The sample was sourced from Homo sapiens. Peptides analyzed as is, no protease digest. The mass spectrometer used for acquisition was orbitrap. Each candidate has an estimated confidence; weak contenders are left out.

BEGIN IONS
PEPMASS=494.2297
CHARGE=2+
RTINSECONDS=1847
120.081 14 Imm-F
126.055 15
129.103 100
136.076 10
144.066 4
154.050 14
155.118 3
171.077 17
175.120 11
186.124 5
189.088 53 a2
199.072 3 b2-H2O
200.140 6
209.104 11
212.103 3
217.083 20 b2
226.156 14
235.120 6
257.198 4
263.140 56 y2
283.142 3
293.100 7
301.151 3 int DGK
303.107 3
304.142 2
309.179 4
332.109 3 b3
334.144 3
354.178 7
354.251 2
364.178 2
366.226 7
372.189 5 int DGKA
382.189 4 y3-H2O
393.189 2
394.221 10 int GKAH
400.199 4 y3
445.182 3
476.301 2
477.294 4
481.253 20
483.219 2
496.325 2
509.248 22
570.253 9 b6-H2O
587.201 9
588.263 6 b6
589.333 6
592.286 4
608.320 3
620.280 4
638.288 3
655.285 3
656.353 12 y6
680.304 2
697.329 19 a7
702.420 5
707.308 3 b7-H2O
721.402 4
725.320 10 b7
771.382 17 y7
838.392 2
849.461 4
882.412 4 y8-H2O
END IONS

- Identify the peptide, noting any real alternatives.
  * SEDGKAHPF	99%

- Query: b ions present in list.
  b2, b3, b6 and b7.

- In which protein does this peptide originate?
  PDZ and LIM domain protein 3 (PDLIM3, Q53GG5), residues 93 to 101.

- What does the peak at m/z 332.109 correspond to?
  What appears at m/z 332.109 is b3, namely the first 3 residues (SED), charge 1+.